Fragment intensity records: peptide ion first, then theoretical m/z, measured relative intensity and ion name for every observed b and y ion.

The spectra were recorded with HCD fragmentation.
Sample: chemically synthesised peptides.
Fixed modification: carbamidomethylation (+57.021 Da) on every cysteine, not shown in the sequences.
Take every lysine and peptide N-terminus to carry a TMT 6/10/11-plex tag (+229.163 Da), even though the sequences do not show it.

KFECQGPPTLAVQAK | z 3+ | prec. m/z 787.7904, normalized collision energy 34
367.752 [0.030] b2++
376.276 [0.280] y1+
432.273 [0.130] b3++
447.313 [0.360] y2+
512.289 [0.100] b4++
575.371 [0.450] y3+
576.318 [0.350] b5++
577.361 [0.330] y9++
587.428 [0.090] b1+
604.829 [1.000] b6++
653.355 [0.360] b7++
674.440 [0.380] y4+
701.881 [0.030] b8++
734.497 [0.040] b2+
745.477 [0.430] y5+
752.405 [0.370] b9++
808.947 [0.160] b10++
844.466 [0.230] b11++
858.561 [0.110] y6+
863.539 [0.050] b3+
894.000 [0.070] b12++
958.029 [0.020] b13++
959.609 [0.070] y7+
1023.570 [0.050] b4+
1056.661 [0.180] y8+
1151.628 [0.070] b5+
1153.714 [0.050] y9+
1208.650 [0.150] b6+
1210.736 [0.040] y10+

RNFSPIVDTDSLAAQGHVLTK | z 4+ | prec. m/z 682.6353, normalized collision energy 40
250.661 [0.055] b2++
324.195 [0.036] b3++
367.711 [0.091] b4++
376.276 [0.764] y1+
385.235 [0.073] y9+++
413.771 [0.055] y5++
416.237 [0.127] b5++
472.779 [0.255] b6++
477.323 [0.527] y2+
506.311 [0.018] y7++
522.314 [0.164] b7++
541.830 [0.055] y8++
577.348 [0.055] y9++
579.827 [0.473] b8++
590.407 [1.000] y3+
630.351 [0.146] b9++
647.383 [0.055] b3+
680.355 [0.055] b17+++
687.864 [0.618] b10++
689.476 [0.418] y4+
713.378 [0.036] b18+++
731.380 [0.582] b11++
734.415 [0.109] b4+
785.444 [0.036] y13++
787.922 [0.291] b12++
823.441 [0.327] b13++
826.535 [0.073] y5+
831.467 [0.073] b5+
858.960 [0.073] b14++
883.556 [0.146] y6+
944.552 [0.218] b6+
951.500 [0.073] b16++
1043.620 [0.036] b7+
1082.652 [0.055] y8+
1153.689 [0.055] y9+
1158.647 [0.073] b8+
1374.721 [0.055] b10+
1461.754 [0.055] b11+

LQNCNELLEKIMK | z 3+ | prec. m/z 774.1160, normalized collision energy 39
343.254 [1.000] b1+
376.276 [0.910] y1+
471.313 [0.570] b2+
507.316 [0.620] y2+
553.854 [0.070] y5++
585.356 [0.340] b3+
610.396 [0.100] y6++
620.400 [0.410] y3+
745.386 [0.180] b4+
850.974 [0.150] b10++
859.429 [0.290] b5+
907.516 [0.050] b11++
925.518 [0.040] y11++
977.658 [0.100] y4+
988.472 [0.550] b6+
1101.556 [0.340] b7+
1106.701 [0.130] y5+
1214.640 [0.210] b8+
1219.785 [0.110] y6+
1343.683 [0.230] b9+
1461.911 [0.040] y8+

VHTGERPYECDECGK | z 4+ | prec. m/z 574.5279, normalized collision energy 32
217.152 [0.030] y2++
233.652 [0.050] b2++
284.176 [0.030] b3++
297.168 [0.160] y3++
329.239 [0.060] b1+
376.276 [0.170] y1+
377.208 [0.010] b5++
433.297 [1.000] y2+
433.561 [0.060] b9+++
455.259 [0.070] b6++
466.298 [0.080] b2+
486.905 [0.050] b10+++
525.247 [0.320] b11+++
568.261 [0.090] b12+++
585.317 [0.060] b8++
593.328 [0.580] y3+
649.838 [0.350] b9++
722.370 [0.090] y4+
729.854 [0.150] b10++
787.367 [0.850] b11++
837.397 [0.030] y5+
851.888 [0.530] b12++
864.880 [0.020] y12++
915.403 [0.010] y13++
931.904 [0.010] b13++

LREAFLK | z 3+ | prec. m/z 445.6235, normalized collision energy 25
245.184 [0.110] y2++
250.181 [0.230] b2++
314.703 [0.290] b3++
318.718 [0.060] y3++
350.221 [0.140] b4++
376.276 [1.000] y1+
423.755 [0.270] b5++
480.297 [0.270] b6++
489.360 [0.690] y2+
636.428 [0.300] y3+
707.465 [0.240] y4+
836.508 [0.130] y5+

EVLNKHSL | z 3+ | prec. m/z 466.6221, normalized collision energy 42
110.071 [1.000] immonium H
132.102 [0.070] y1+
219.134 [0.060] y2+
356.193 [0.040] y3+
359.213 [0.340] b1+
458.281 [0.430] b2+
521.837 [0.500] b5++
571.365 [0.240] b3+
590.366 [0.020] b6++
685.408 [0.140] b4+
713.451 [0.010] y4+
827.494 [0.010] y5+

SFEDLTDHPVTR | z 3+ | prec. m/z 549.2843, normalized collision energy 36
175.119 [0.220] y1+
236.648 [0.090] y4++
276.167 [0.030] y2+
305.177 [0.140] y5++
317.202 [0.050] b1+
375.235 [0.070] y3+
413.214 [0.020] y7++
464.271 [0.120] b2+
469.756 [0.070] y8++
472.288 [1.000] y4+
587.783 [0.050] b8++
593.313 [0.160] b3+
609.347 [0.340] y5+
708.340 [0.840] b4+
724.374 [0.120] y6+
821.424 [0.130] b5+
825.421 [0.110] y7+
922.472 [0.060] b6+
1037.499 [0.430] b7+

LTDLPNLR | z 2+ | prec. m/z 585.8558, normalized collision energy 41
175.119 [0.300] y1+
288.203 [0.040] y2+
343.254 [0.170] b1+
444.302 [0.070] b2+
499.299 [0.160] y4+
559.329 [1.000] b3+
612.383 [0.840] y5+
672.413 [0.410] b4+
727.410 [0.040] y6+
769.466 [0.030] b5+
828.457 [0.100] y7+
883.509 [0.130] b6+

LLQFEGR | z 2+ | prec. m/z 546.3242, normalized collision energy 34
175.119 [0.220] y1+
232.140 [1.000] y2+
343.254 [0.340] b1+
361.183 [0.030] y3+
456.338 [0.280] b2+
508.251 [0.070] y4+
584.397 [0.520] b3+
636.310 [0.120] y5+
731.465 [0.310] b4+
749.394 [0.390] y6+
860.508 [0.640] b5+
917.529 [0.130] b6+

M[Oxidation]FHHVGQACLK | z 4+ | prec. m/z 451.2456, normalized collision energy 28
245.184 [0.040] y2++
325.199 [0.050] y3++
361.518 [0.130] b7+++
376.276 [1.000] y1+
385.197 [0.100] b8+++
399.700 [0.130] b4++
449.234 [0.130] b5++
477.745 [0.140] b6++
489.360 [0.700] y2+
541.774 [0.680] b7++
577.292 [0.710] b8++
649.390 [0.100] y3+
657.308 [0.190] b9++
661.333 [0.040] b3+
720.428 [0.010] y4+
798.392 [0.020] b4+

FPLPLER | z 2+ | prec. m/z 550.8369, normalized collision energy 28
175.119 [0.580] y1+
377.239 [0.855] b1+
474.291 [0.043] b2+
514.298 [0.072] y4+
587.375 [0.406] b3+
724.435 [1.000] y6+
797.512 [0.159] b5+
926.555 [0.377] b6+

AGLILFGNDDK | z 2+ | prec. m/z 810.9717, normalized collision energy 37
301.207 [0.250] b1+
358.229 [0.390] b2+
376.276 [0.820] y1+
471.313 [1.000] b3+
491.303 [0.470] y2+
584.397 [0.860] b4+
606.330 [0.100] y3+
697.481 [0.560] b5+
720.373 [0.090] y4+
777.394 [0.400] y5+
844.549 [0.200] b6+
901.571 [0.060] b7+
924.462 [0.420] y6+
1015.614 [0.040] b8+
1037.547 [0.370] y7+
1130.641 [0.130] b9+
1150.631 [0.150] y8+
1245.668 [0.160] b10+
1263.715 [0.080] y9+
1320.736 [0.100] y10+

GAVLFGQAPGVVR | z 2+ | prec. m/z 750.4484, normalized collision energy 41
175.119 [0.700] y1+
274.187 [0.110] y2+
287.192 [0.390] b1+
358.229 [0.950] b2+
373.256 [0.040] y3+
457.297 [1.000] b3+
527.330 [0.410] y5+
570.381 [0.970] b4+
598.367 [0.160] y6+
717.450 [0.350] b5+
726.426 [0.060] y7+
774.471 [0.300] b6+
783.447 [0.230] y8+
902.530 [0.400] b7+
930.516 [0.300] y9+
973.567 [0.190] b8+
1043.600 [0.260] y10+
1127.641 [0.040] b10+
1142.668 [0.110] y11+
1213.705 [0.070] y12+
1226.709 [0.010] b11+

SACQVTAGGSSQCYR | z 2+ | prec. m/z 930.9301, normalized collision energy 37
175.119 [0.674] y1+
317.202 [0.652] b1+
338.182 [0.076] y2+
388.239 [0.402] b2+
498.213 [0.141] y3+
548.270 [0.609] b3+
676.329 [1.000] b4+
713.304 [0.098] y5+
775.397 [0.739] b5+
857.357 [0.109] y7+
876.445 [0.543] b6+
914.378 [0.446] y8+
947.482 [0.293] b7+
985.416 [0.402] y9+
1004.503 [0.141] b8+
1061.525 [0.120] b9+
1086.463 [0.946] y10+
1148.557 [0.174] b10+
1185.532 [0.457] y11+
1235.589 [0.076] b11+
1313.590 [0.250] y12+
1363.647 [0.065] b12+
1473.621 [0.348] y13+
1544.658 [0.272] y14+